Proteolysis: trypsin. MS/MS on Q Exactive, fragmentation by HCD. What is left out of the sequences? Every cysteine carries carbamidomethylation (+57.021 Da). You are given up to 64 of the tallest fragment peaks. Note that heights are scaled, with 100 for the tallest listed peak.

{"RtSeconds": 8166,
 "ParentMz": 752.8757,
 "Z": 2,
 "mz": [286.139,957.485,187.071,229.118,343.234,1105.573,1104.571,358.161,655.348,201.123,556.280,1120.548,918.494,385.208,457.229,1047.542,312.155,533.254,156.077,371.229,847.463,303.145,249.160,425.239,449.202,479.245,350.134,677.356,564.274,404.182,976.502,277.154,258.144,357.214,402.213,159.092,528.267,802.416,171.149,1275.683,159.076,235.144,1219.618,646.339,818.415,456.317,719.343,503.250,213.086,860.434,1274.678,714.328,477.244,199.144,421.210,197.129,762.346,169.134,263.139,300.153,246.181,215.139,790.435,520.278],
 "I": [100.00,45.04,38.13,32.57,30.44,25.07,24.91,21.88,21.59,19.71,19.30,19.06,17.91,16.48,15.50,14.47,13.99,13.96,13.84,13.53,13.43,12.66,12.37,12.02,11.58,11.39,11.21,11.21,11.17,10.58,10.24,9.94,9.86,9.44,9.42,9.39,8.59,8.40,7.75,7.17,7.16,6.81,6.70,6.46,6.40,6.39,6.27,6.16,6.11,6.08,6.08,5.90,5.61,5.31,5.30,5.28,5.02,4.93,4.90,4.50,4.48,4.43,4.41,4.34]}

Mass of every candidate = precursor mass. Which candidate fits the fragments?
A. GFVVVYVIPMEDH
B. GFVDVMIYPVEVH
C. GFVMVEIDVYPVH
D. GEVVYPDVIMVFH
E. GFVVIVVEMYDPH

Choice D (GEVVYPDVIMVFH). Totals of matched b and y ions: 1 for A, 1 for B, 1 for C, 13 for D and 1 for E.

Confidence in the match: 0.99
Identified fragments:
  156.077 y1
  159.076 a2
  187.071 b2
  258.144 a3
  286.139 b3
  303.145 y2
  312.155 int PDV
  357.214 a4
  385.208 b4
  402.213 y3
  425.239 int PDVI
  479.245 y8²⁺
  533.254 y4
  556.280 int PDVIM
  646.339 y5
  655.348 int PDVIMV
  860.434 y7
  957.485 y8
  1120.548 y9
  1219.618 y10